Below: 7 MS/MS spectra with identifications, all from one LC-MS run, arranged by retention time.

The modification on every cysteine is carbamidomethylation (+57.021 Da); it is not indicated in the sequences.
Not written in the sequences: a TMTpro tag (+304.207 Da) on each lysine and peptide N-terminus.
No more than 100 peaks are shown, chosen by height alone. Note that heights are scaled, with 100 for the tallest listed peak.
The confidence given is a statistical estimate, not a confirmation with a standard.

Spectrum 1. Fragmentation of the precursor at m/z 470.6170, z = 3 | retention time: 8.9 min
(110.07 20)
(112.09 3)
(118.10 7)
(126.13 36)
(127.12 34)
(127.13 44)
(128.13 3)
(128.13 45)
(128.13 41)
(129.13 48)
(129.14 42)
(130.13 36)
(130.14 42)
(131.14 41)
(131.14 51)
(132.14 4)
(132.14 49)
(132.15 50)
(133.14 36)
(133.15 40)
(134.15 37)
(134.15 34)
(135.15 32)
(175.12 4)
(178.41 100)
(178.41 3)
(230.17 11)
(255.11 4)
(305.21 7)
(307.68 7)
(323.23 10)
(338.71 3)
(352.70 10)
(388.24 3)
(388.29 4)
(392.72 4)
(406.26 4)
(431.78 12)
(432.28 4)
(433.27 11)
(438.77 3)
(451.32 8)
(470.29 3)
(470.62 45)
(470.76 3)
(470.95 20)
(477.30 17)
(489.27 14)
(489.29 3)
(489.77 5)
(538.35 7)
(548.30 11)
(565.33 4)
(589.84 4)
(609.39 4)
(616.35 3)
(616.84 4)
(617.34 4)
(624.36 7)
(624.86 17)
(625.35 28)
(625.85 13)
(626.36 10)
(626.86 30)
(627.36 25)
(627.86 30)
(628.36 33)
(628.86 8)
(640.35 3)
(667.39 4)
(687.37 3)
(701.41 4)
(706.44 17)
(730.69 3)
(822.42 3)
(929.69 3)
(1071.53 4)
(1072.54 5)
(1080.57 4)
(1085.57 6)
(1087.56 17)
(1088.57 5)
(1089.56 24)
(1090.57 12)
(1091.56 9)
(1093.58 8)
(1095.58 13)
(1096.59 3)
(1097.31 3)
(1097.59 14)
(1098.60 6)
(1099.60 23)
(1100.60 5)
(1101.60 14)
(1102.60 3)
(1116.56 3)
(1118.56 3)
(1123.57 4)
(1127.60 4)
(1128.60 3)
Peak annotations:
131.14	tag reporter
132.15	tag reporter
132.14	tag reporter
129.13	tag reporter
128.13	tag reporter
470.62	precursor³⁺
127.13	tag reporter
130.14	tag reporter
129.14	tag reporter
131.14	tag reporter
128.13	tag reporter
133.15	tag reporter
134.15	tag reporter
133.14	tag reporter
130.13	tag reporter
126.13	tag reporter
134.15	tag reporter
127.12	tag reporter
135.15	tag reporter
470.95	precursor³⁺+i
706.44	y4
431.78	y5²⁺
433.27	b1
548.30	b2
352.70	b3²⁺
451.32	y1
538.35	y2
305.21	tag ion
609.39	y3
392.72	b4-NH3²⁺
432.28	y5²⁺+i
132.14	tag reporter
687.37	b3-NH3
128.13	tag reporter
489.29	y6²⁺
112.09	Imm-R-NH3
Best candidate: QDRPASK (90%)
Calculated mass: 1408.8284 Da
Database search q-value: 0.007

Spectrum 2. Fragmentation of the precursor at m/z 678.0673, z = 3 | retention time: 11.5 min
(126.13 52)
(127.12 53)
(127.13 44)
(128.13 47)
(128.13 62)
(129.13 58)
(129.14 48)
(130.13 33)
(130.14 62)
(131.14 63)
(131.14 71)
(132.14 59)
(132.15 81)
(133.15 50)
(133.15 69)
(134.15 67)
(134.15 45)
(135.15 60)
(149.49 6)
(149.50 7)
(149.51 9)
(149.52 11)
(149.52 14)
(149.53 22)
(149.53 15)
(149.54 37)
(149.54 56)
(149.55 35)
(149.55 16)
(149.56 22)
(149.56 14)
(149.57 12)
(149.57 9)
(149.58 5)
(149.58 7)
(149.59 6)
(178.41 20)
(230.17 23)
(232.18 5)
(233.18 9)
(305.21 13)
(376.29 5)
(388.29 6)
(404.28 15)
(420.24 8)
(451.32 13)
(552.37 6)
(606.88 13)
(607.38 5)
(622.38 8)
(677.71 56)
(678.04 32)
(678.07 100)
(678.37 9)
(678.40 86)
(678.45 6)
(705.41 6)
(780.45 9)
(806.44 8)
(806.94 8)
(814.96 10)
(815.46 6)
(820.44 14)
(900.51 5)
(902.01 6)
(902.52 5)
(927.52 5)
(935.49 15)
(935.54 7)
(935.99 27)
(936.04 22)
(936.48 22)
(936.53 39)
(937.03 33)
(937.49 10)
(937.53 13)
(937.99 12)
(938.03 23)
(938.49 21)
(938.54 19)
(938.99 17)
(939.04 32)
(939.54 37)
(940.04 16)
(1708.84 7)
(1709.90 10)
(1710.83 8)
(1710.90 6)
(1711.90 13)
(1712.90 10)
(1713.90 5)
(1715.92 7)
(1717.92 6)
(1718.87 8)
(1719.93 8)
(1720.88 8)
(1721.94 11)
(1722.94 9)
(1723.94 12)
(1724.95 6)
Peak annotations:
678.07	precursor³⁺
678.40	precursor³⁺+i
132.15	tag reporter
131.14	tag reporter
133.15	tag reporter
134.15	tag reporter
131.14	tag reporter
130.14	tag reporter
128.13	tag reporter
135.15	tag reporter
132.14	tag reporter
129.13	tag reporter
127.12	tag reporter
126.13	tag reporter
133.15	tag reporter
129.14	tag reporter
128.13	tag reporter
134.15	tag reporter
127.13	tag reporter
130.13	tag reporter
404.28	b1
820.44	b5
451.32	y1
606.88	y6²⁺
305.21	tag ion
814.96	y10²⁺
780.45	y5
806.94	y10-NH3²⁺+i
622.38	y3
806.44	y10-NH3²⁺
815.46	y10²⁺+i
705.41	b4
376.29	a1
607.38	y6²⁺+i
Best candidate: VTAEDKGTGNK (90%)
Calculated mass: 2031.1782 Da
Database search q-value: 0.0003

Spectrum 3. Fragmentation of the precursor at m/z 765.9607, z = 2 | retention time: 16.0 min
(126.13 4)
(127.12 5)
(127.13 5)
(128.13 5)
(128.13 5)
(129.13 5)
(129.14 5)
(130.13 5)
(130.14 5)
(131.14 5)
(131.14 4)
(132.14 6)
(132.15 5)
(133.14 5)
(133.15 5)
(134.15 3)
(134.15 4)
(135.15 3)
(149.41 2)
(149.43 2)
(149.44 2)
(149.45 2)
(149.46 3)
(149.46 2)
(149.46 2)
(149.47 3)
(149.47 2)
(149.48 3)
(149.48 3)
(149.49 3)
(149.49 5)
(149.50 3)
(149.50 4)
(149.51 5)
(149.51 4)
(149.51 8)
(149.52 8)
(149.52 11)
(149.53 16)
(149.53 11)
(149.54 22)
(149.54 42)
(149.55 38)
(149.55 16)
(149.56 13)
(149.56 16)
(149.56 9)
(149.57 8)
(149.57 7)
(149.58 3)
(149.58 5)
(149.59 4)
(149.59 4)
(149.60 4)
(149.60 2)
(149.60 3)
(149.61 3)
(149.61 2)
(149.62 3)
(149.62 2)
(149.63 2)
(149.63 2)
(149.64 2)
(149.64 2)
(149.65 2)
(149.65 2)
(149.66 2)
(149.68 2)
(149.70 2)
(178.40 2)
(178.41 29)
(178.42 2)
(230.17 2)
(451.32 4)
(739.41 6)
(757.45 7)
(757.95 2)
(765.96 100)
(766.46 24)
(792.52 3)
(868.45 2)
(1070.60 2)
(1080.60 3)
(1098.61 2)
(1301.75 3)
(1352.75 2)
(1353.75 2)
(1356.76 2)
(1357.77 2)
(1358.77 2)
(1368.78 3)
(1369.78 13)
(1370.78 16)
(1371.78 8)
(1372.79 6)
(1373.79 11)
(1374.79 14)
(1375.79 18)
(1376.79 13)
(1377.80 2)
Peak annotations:
765.96	precursor²⁺
766.46	precursor²⁺+i
757.45	precursor-NH3²⁺
739.41	b3
132.14	tag reporter
129.14	tag reporter
130.13	tag reporter
133.15	tag reporter
127.13	tag reporter
132.15	tag reporter
130.14	tag reporter
131.14	tag reporter
129.13	tag reporter
128.13	tag reporter
128.13	tag reporter
127.12	tag reporter
133.14	tag reporter
131.14	tag reporter
134.15	tag reporter
126.13	tag reporter
451.32	y1
134.15	tag reporter
135.15	tag reporter
1080.60	b6
792.52	y4
757.95	precursor-NH3²⁺+i
868.45	b4
1070.60	y6
Best candidate: RYDEIVK (90%)
Calculated mass: 1529.9063 Da
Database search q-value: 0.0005

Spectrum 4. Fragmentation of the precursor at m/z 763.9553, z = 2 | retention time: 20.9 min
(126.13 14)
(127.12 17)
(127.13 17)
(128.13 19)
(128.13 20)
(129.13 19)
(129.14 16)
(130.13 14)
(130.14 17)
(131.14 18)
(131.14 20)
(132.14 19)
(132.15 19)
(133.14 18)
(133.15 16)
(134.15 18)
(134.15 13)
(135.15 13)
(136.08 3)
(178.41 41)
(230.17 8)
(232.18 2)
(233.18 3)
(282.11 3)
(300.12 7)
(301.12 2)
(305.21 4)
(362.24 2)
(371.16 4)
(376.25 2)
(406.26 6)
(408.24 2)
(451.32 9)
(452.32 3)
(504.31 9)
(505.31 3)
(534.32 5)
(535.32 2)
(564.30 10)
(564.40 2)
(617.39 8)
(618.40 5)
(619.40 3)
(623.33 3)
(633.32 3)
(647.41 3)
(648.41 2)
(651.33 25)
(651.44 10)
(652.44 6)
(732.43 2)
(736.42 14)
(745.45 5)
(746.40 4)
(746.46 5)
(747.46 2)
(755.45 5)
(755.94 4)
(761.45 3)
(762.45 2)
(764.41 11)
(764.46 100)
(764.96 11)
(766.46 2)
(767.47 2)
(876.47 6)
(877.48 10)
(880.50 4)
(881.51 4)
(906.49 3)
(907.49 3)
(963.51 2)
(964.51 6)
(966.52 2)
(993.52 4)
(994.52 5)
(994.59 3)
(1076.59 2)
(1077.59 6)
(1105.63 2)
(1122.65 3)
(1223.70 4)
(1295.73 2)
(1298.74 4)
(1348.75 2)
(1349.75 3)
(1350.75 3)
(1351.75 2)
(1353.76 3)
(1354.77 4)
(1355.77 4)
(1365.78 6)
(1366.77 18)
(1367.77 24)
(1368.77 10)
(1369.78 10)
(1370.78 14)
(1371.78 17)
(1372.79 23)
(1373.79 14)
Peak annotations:
128.13	tag reporter
131.14	tag reporter
132.14	tag reporter
132.15	tag reporter
129.13	tag reporter
128.13	tag reporter
131.14	tag reporter
133.14	tag reporter
134.15	tag reporter
127.13	tag reporter
130.14	tag reporter
127.12	tag reporter
133.15	tag reporter
129.14	tag reporter
130.13	tag reporter
126.13	tag reporter
134.15	tag reporter
135.15	tag reporter
651.44	y3
451.32	y1
652.44	y3+i
876.47	b5
406.26	b1
534.32	b2
755.45	precursor-NH3²⁺
305.21	tag ion
880.50	y5
647.41	b3
452.32	y1+i
761.45	b4
564.40	y2
766.46	y4
963.51	b6
762.45	b4+i
1076.59	b7
648.41	b3+i
767.47	y4+i
535.32	b2+i
Best candidate: TQLNDSLK (90%)
Calculated mass: 1525.8961 Da
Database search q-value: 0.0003

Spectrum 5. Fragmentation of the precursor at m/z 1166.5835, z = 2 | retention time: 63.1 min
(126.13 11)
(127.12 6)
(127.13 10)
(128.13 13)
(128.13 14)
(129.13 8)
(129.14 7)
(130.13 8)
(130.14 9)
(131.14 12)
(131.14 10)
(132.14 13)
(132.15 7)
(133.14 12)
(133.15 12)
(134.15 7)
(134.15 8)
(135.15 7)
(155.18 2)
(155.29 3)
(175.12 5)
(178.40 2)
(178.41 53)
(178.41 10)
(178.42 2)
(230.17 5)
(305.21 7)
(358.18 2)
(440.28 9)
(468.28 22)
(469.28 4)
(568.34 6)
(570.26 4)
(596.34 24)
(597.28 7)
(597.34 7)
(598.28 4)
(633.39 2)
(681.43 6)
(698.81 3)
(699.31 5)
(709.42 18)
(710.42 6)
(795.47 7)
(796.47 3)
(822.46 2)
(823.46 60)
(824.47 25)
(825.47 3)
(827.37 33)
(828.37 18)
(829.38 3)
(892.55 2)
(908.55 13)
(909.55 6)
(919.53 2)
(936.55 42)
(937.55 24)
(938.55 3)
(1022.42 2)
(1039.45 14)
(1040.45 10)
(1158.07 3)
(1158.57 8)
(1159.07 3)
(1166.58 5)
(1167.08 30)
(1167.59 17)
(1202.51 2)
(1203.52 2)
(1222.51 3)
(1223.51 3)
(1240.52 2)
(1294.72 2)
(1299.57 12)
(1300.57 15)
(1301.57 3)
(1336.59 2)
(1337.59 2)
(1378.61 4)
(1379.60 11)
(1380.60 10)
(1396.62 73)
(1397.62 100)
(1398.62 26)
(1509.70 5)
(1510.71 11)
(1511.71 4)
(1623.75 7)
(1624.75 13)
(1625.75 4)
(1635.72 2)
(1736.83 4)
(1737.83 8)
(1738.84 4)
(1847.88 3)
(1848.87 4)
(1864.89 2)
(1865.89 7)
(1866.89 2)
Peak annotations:
1397.62	y11+i
1396.62	y11
823.46	b4
936.55	b5
827.37	y6
1398.62	y11+2i
824.47	b4+i
596.34	b2
937.55	b5+i
468.28	b1
828.37	y6+i
709.42	b3
1300.57	y10+i
1039.45	y8
128.13	tag reporter
132.14	tag reporter
1624.75	y13+i
128.13	tag reporter
908.55	a5
1299.57	y10
133.14	tag reporter
133.15	tag reporter
131.14	tag reporter
1379.60	y11-NH3
126.13	tag reporter
1040.45	y8+i
127.13	tag reporter
1380.60	y11-NH3+i
131.14	tag reporter
130.14	tag reporter
440.28	a1
130.13	tag reporter
129.13	tag reporter
134.15	tag reporter
135.15	tag reporter
129.14	tag reporter
795.47	a4
305.21	tag ion
1623.75	y13
132.15	tag reporter
597.34	b2+i
134.15	tag reporter
597.28	y4
909.55	a5+i
568.34	a2
127.12	tag reporter
710.42	b3+i
681.43	a3
1509.70	y12
175.12	y1
1166.58	precursor²⁺
699.31	y11²⁺+i
1625.75	y13+2i
469.28	b1+i
1378.61	y11-H2O
1736.83	y14
570.26	PPYPD internal
598.28	y4+i
1301.57	y10+2i
938.55	b5+2i
1158.07	precursor-NH3²⁺
698.81	y11²⁺
829.38	y6+2i
796.47	a4+i
825.47	b4+2i
1202.51	y9
1864.89	y15
919.53	b5-NH3
1203.52	y9+i
358.18	PPY internal
1022.42	y8-NH3
Best candidate: YQLNLPPYPDTECVYR (99%)
Calculated mass: 2331.1530 Da
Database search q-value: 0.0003

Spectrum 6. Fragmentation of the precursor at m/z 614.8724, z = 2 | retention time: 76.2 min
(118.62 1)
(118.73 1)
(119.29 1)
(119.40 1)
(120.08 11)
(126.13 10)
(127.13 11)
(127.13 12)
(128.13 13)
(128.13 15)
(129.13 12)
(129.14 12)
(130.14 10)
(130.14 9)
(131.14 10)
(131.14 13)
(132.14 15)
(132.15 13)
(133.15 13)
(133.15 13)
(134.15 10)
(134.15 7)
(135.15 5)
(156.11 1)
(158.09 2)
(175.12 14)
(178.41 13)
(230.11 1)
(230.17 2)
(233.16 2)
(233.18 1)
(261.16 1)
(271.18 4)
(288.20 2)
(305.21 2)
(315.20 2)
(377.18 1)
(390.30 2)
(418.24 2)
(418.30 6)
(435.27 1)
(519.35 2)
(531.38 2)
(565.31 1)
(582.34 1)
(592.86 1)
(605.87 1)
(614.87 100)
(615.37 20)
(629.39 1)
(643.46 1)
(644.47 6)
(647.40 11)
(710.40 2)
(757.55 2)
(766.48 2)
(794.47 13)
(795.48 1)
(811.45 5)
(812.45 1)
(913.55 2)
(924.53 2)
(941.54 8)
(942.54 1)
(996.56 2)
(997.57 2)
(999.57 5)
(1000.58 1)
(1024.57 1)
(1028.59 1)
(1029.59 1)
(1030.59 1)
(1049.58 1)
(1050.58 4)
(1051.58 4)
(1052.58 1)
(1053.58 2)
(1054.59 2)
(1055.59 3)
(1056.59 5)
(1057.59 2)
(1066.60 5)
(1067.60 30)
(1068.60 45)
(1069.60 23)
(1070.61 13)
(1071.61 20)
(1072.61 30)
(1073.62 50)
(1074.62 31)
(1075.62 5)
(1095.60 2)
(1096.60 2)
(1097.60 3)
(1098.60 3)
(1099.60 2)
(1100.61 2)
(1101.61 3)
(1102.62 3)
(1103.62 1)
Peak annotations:
614.87	precursor²⁺
615.37	precursor²⁺+i
132.14	tag reporter
128.13	tag reporter
175.12	y1
133.15	tag reporter
131.14	tag reporter
128.13	tag reporter
132.15	tag reporter
794.47	b4
133.15	tag reporter
127.13	tag reporter
129.13	tag reporter
129.14	tag reporter
647.40	b3
127.13	tag reporter
120.08	Imm-F
131.14	tag reporter
126.13	tag reporter
134.15	tag reporter
130.14	tag reporter
130.14	tag reporter
941.54	b5
134.15	tag reporter
418.30	b1
135.15	tag reporter
811.45	y6
271.18	y2-NH3
418.24	y3-NH3
158.09	y1-NH3
519.35	b2
766.48	a4
305.21	tag ion
390.30	a1
913.55	a5
288.20	y2
710.40	y5
942.54	b5+i
795.48	b4+i
582.34	y4
435.27	y3
629.39	b3-H2O
377.18	TQF internal
605.87	precursor-H2O²⁺
812.45	y6+i
565.31	y4-NH3
Best candidate: LTQFFLR (99%)
Calculated mass: 1227.7300 Da
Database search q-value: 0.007

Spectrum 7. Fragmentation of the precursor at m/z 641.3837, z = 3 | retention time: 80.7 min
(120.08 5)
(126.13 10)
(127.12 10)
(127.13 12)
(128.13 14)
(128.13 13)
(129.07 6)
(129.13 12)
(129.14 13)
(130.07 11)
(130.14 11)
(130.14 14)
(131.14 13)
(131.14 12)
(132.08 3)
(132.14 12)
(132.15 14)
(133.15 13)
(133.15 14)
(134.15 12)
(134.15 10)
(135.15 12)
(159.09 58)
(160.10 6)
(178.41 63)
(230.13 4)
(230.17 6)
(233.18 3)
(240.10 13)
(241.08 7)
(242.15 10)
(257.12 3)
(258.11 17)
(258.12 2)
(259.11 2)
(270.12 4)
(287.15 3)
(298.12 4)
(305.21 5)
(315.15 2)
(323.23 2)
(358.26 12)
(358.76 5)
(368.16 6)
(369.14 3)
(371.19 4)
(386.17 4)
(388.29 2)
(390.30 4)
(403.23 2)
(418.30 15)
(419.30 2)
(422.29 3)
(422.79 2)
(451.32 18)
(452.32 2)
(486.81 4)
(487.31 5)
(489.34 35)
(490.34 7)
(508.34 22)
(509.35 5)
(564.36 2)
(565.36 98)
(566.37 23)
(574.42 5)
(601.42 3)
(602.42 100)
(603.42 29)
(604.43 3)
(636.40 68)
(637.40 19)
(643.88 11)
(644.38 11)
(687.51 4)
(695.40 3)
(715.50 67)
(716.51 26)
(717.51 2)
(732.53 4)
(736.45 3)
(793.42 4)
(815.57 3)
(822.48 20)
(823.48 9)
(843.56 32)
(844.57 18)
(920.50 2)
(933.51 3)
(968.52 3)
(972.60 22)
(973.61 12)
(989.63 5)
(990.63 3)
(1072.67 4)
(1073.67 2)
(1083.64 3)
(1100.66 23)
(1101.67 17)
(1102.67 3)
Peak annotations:
602.42	b3
565.36	y3
636.40	y4
715.50	b4
159.09	Imm-W
489.34	b2
843.56	b5
603.42	b3+i
716.51	b4+i
1100.66	b7
566.37	y3+i
508.34	y2
972.60	b6
822.48	y5
637.40	y4+i
451.32	y1
844.57	b5+i
1101.67	b7+i
258.11	QE internal
418.30	b1
132.15	tag reporter
130.14	tag reporter
133.15	tag reporter
128.13	tag reporter
240.10	QE-H2O internal
128.13	tag reporter
131.14	tag reporter
129.14	tag reporter
133.15	tag reporter
127.13	tag reporter
131.14	tag reporter
132.14	tag reporter
973.61	b6+i
129.13	tag reporter
134.15	tag reporter
135.15	tag reporter
130.14	tag reporter
126.13	tag reporter
127.12	tag reporter
134.15	tag reporter
242.15	LQ internal
823.48	y5+i
490.34	b2+i
129.07	AG internal
368.16	QEQ-H2O internal
160.10	Imm-W+i
509.35	y2+i
305.21	tag ion
574.42	a3
386.17	QEQ internal
1072.67	a7
390.30	a1
230.13	WA-CO internal
687.51	a4
371.19	LQE internal
933.51	y6-NH3
1102.67	b7+2i
287.15	QW-CO internal
815.57	a5
1083.64	b7-NH3
604.43	b3+2i
452.32	y1+i
259.11	QE internal+i
419.30	b1+i
315.15	QW internal
1073.67	a7+i
717.51	b4+2i
258.12	WA internal
403.23	y5-NH3²⁺
Best candidate: LALLQEQWAGGK (99%)
Calculated mass: 1921.1282 Da
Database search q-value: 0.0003

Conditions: Origin (species): Homo sapiens. Conditions of this sample: strain: HCT116; material: cell lysate; extract: soluble fraction after 48-58 °C heat gradient; multiplexed treatments: water control, O-acetyl-ADP-ribose, ADP-ribose, nicotinamide, NAD, AMP (1 mM each). Proteins were digested with trypsin. Acquisition: HCD on Orbitrap Fusion Lumos.